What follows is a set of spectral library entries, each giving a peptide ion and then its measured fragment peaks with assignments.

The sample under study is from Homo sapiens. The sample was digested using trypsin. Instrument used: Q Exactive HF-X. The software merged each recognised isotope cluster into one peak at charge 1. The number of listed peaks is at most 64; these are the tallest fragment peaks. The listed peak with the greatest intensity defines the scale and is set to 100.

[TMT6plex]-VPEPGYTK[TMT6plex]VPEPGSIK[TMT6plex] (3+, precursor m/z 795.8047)
(110.071 6)
(120.081 2)
(136.076 2) "Imm-Y"
(155.081 2) "int PG"
(158.130 2)
(173.150 4)
(175.119 3)
(175.156 7)
(188.160 5)
(199.108 5) "int PE-CO"
(227.103 7) "int PE"
(229.166 2)
(230.170 100) "cleaved tag"
(248.181 10)
(301.244 54) "a1"
(313.244 2)
(329.238 73) "b1"
(376.275 26) "y1"
(489.360 6) "y2"
(527.339 3) "a3"
(555.334 11) "b3"
(573.341 2)
(576.392 3) "y3"
(633.414 3) "y4"
(644.381 5)
(690.399 3)
(718.396 2)
(730.466 49) "y5"
(776.451 10) "int PGYTK[TMT6plex]"
(799.439 2)
(840.500 4)
(847.525 3)
(859.508 3) "y6"
(875.519 9) "int PGYTK[TMT6plex]V"
(944.490 2)
(956.562 44) "y7"
(987.508 2)
(1002.547 12)
(1055.632 5) "y8"
(1073.619 6)
(1101.615 18)
(1272.722 3)
(1302.784 4) "a8"
(1327.708 4)
(1330.777 23) "b8"
(1399.903 11)
(1402.855 10)
(1412.886 2) "y9"
(1429.846 15) "b9"
(1514.939 6)
(1627.945 2) "a11"
(1655.941 8) "b11"
(1673.949 3)
(1674.953 4)
(1832.077 38)
(1901.051 12)
(1961.120 3)
(2040.155 3) "y15-NH3"
(2058.173 44)
(2157.242 2)
(2229.283 22)
(2368.389 2)
(2386.404 68)
(2387.219 9)
Chance of being right: 99%

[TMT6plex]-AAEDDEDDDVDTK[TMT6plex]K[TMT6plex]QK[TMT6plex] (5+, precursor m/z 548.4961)
(102.055 23) "Imm-E"
(110.071 20)
(120.081 4)
(136.076 7)
(159.133 4)
(175.119 13)
(176.159 5)
(185.056 5)
(203.066 5) "int DD-CO"
(227.066 5) "int ED-H2O"
(230.170 43) "cleaved tag"
(231.061 9) "int DD"
(245.077 8) "int ED"
(248.181 52)
(273.212 5) "a1"
(276.658 12)
(301.207 16) "b1"
(312.195 7)
(326.192 16)
(344.249 6) "a2"
(372.244 39) "b2"
(376.275 23) "y1"
(399.710 16)
(431.300 4) "y3++"
(473.292 7) "a3"
(501.287 36) "b3"
(504.334 9) "y2"
(552.310 6)
(561.356 15)
(598.303 7) "b4-H2O"
(616.314 34) "b4"
(651.377 7)
(701.414 4)
(713.327 6) "b5-H2O"
(731.341 47) "b5"
(747.063 4)
(749.417 8)
(782.420 6)
(860.384 4) "b6"
(1161.771 13)
(1164.780 6)
(1276.798 6)
(1282.706 5)
(1319.897 54) "y5"
(1375.866 10)
(1378.874 5)
(1434.923 48) "y6"
(1491.895 15)
(1533.993 49) "y7"
(1606.922 23)
(1643.722 8)
(1649.020 54) "y8"
(1721.951 31)
(1764.047 66) "y9"
(1861.057 7) "y10-H2O"
(1879.075 100) "y10"
(1972.089 4)
(1990.108 26) "y11-H2O"
(2008.119 16) "y11"
(2123.142 6) "y12"
(2127.206 10)
(2191.171 13)
(2490.370 10)
(2580.433 14)
Chance of being right: 99%